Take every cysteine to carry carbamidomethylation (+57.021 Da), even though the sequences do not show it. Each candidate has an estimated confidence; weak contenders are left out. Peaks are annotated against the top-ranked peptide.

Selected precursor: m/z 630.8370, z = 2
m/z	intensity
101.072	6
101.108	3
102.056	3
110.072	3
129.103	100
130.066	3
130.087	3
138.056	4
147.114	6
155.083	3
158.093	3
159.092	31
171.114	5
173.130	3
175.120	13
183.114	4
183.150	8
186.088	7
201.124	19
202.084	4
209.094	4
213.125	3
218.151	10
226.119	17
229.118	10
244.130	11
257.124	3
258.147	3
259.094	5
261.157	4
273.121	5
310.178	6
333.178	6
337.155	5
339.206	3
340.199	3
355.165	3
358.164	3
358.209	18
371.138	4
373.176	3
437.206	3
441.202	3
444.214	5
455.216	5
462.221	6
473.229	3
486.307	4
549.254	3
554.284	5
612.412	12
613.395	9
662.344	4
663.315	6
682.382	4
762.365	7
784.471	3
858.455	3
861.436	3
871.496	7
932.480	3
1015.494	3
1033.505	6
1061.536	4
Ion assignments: y2 (218.151), y3 (333.178), y4 (462.221), y6 (662.344), y9 (1033.505), y2-NH3 (201.124), y4-H2O (444.214), y9-H2O (1015.494), b3-H2O (339.206), b6-H2O (682.382), a1 (101.108), E immonium (102.056)
Assignment: KVEELTVEDKA [very likely]
Modifications: none
Molecular formula: C54H93N13O21
Monoisotopic mass: 1259.6609 Da
Precursor mass error: -1.1 ppm
Matched intensity: 15%
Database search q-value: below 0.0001
Protein's organism: Neurospora crassa
Neutral mass: 1259.659 Da
Residues the ladder does not order: K1-V2, E3-L5, T6-V7, K10-A11

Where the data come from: Sample: Neurospora crassa. Sample details: strain: FGSC 2489; genotype: wild type; medium: Vogel's salts, pre-grown on 2% sucrose; treatment: D-xylose; dose: 2 mM; time: 2 minute. Proteolytic enzyme: trypsin. Instrument used: Q Exactive.